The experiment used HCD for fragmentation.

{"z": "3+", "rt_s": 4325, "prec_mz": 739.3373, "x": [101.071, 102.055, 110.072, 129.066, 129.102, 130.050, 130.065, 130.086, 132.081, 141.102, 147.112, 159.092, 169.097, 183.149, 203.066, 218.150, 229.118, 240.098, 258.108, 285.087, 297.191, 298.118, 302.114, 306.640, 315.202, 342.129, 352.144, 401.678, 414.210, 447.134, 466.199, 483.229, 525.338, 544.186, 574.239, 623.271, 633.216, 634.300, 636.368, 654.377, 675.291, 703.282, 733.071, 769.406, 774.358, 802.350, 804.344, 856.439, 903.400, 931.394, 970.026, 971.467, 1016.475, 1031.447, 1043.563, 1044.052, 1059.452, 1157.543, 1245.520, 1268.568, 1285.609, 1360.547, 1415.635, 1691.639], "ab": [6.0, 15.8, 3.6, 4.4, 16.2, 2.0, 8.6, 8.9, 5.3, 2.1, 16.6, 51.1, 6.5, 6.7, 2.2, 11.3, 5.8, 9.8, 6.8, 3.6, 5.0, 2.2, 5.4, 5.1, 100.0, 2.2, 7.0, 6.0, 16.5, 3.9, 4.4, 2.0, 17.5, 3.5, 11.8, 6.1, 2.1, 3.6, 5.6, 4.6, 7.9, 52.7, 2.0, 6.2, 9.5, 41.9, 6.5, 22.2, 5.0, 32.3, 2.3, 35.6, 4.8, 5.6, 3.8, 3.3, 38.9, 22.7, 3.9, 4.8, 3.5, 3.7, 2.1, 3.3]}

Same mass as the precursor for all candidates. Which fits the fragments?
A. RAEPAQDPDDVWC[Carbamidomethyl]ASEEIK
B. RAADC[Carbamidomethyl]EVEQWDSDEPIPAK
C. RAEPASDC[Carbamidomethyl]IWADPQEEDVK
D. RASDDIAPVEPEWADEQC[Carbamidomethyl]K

RAADC[Carbamidomethyl]EVEQWDSDEPIPAK, candidate B. Matched ions (b and y): 1 for A, 22 for B, 1 for C and 1 for D.

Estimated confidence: 0.99
Explained peaks: 147.112 is y1+ +K, 218.150 is y2+ +A, 315.202 is y3+ +P, 525.338 is y5+ +PI, 654.377 is y6+ +E, 769.406 is y7+ +D, 856.439 is y8+ +S, 971.467 is y9+ +D, 1157.543 is y10+ +W, 1285.609 is y11+ +Q, 414.210 is b4+, 574.239 is b5+ +C[Carbamidomethyl], 703.282 is b6+ +E, 352.144 is b6++, 802.350 is b7+ +V, 401.678 is b7++, 931.394 is b8+ +E, 466.199 is b8++, 1059.452 is b9+ +Q, 1245.520 is b10+ +W, 623.271 is b10++, 1360.547 is b11+ +D, 129.102 is y1-H2O+, 130.086 is y1-NH3+, 297.191 is y3-H2O+, 636.368 is y6-H2O+, 1268.568 is y11-NH3+, 634.300 is y11-H2O++, 675.291 is a6+, 774.358 is a7+, 903.400 is a8+, 141.102 is internal PA-CO, 169.097 is internal PA, 203.066 is internal DS, 229.118 is internal EV, 240.098 is internal EQ-H2O, 258.108 is internal EQ, 302.114 is internal WD, 342.129 is internal DEP, 447.134 is internal DSDE, 101.071 is Imm-Q, 102.055 is Imm-E, 159.092 is Imm-W